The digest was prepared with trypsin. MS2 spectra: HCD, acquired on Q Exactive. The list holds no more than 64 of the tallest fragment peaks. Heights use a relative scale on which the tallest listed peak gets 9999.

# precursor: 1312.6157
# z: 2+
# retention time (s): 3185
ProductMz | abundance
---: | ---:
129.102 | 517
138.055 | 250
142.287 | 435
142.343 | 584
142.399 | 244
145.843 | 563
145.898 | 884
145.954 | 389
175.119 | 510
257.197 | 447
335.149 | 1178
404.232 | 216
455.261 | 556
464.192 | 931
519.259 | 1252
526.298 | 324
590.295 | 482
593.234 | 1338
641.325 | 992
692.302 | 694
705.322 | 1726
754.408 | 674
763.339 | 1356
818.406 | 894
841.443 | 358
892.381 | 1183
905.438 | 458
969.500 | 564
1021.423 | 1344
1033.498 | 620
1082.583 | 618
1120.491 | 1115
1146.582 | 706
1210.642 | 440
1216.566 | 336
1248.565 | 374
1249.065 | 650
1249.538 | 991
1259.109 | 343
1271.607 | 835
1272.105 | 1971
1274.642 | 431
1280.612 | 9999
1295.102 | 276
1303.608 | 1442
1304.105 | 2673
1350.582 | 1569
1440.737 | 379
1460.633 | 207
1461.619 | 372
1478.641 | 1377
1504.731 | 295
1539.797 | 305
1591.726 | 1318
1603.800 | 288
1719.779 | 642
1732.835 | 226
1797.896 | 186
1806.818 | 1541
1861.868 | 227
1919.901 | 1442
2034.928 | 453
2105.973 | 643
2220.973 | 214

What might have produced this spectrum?
1) KKM(+15.99)DADLSQLQTEVEEAVQ(+0.98)EC(+57.02)R - confident

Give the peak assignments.
- y1, 175.119
- b2, 257.197
- y2, 335.149
- b3, 404.232
- b4-CH4SO, 455.261
- y3, 464.192
- b4, 519.259
- b5-CH4SO, 526.298
- b5, 590.295
- y4, 593.234
- b6-CH4SO, 641.325
- y5, 692.302
- b6, 705.322
- b7-CH4SO, 754.408
- y6, 763.339
- b7, 818.406
- b8-CH4SO, 841.443
- y7, 892.381
- b8, 905.438
- b9-CH4SO, 969.500
- y8, 1021.423
- b9, 1033.498
- b10-CH4SO, 1082.583
- y9, 1120.491
- b10, 1146.582
- b11-CH4SO, 1210.642
- y21-CH4SO^2, 1216.566
- y21^2, 1248.565
- y21^2 iso1, 1249.065
- y10, 1249.538
- b11, 1274.642
- precursor-CH4SO^2, 1280.612
- precursor-H2O^2, 1303.608
- precursor-NH3^2, 1304.105
- y11, 1350.582
- b13-CH4SO, 1440.737
- y12-H2O, 1460.633
- y12-NH3, 1461.619
- y12, 1478.641
- b13, 1504.731
- b14-CH4SO, 1539.797
- y13, 1591.726
- b14, 1603.800
- y14, 1719.779
- b15, 1732.835
- b16-CH4SO, 1797.896
- y15, 1806.818
- b16, 1861.868
- y16, 1919.901
- y17, 2034.928
- y18, 2105.973
- y19, 2220.973

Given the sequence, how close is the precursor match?
The calculated m/z comes out at 1312.6126, for an error of +2.4 ppm.

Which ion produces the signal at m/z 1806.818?
m/z 1806.818 is identified as y15, representing the last 15 residues (SQLQTEVEEAVQECR), charge 1+.

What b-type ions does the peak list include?
b2, b3, b4, b5, b6, b7, b8, b9, b10, b11, b13, b14, b15 and b16.